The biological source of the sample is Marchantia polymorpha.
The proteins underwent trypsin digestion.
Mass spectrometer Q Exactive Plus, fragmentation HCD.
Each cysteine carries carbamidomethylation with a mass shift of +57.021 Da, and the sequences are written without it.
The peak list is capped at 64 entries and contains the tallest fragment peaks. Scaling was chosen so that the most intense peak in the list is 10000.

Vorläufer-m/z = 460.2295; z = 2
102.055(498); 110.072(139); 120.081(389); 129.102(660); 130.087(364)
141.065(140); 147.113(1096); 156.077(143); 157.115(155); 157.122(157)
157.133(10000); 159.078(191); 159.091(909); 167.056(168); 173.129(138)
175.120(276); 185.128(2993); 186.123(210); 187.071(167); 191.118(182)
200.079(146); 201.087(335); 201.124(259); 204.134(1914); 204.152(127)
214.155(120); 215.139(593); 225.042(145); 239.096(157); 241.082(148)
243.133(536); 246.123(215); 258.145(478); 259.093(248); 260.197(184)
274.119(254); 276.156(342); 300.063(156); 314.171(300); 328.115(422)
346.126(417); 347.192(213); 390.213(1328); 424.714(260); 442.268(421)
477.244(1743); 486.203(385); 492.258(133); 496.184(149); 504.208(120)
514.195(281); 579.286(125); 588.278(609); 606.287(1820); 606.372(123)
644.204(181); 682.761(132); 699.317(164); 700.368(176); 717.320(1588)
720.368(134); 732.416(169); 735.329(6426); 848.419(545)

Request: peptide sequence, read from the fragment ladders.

Neutral mass 918.444 Da (precursor m/z 460.2295, 2+).

y series read C-terminus first; origin at water plus a proton (19.018):
y1 147.113: +128.095 = K
y2 204.134: +57.021 = G
y3 390.213: +186.079 = W
y4 477.244: +87.031 = S
y5 606.287: +129.043 = E
y6 735.329: +129.042 = E
y7 848.419: +113.090 = L/I
Remainder from the last y ion to MH+: 71.03 = A

b ions, from the N-terminus, starting at a proton (1.007):
b2 185.128: +184.121 = a gap (could be A + L/I, in either order)
b3 314.171: +129.043 = E

The matched peptide reads ALEESWGK and has a calculated mass of 918.445 Da. Telling L from I takes more than these masses.

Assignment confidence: 0.99
Explained peaks: y1 (147.11); y2 (204.13); y3 (390.21); y4 (477.24); y5 (606.29); y6 (735.33); y7 (848.42); y7 2+ (424.71); b2 (185.13); b3 (314.17); y1-H2O (129.10); y1-NH3 (130.09); y2-H2O (186.12); y5-H2O (588.28); y6-H2O (717.32); a2 (157.13); int. LE-CO (215.14); int. EE-H2O (241.08); int. LE (243.13); int. SW-CO (246.12); int. EE (259.09); int. SW (274.12); int. EES-H2O (328.12); int. EES (346.13); imm(E) (102.06); imm(W) (159.09)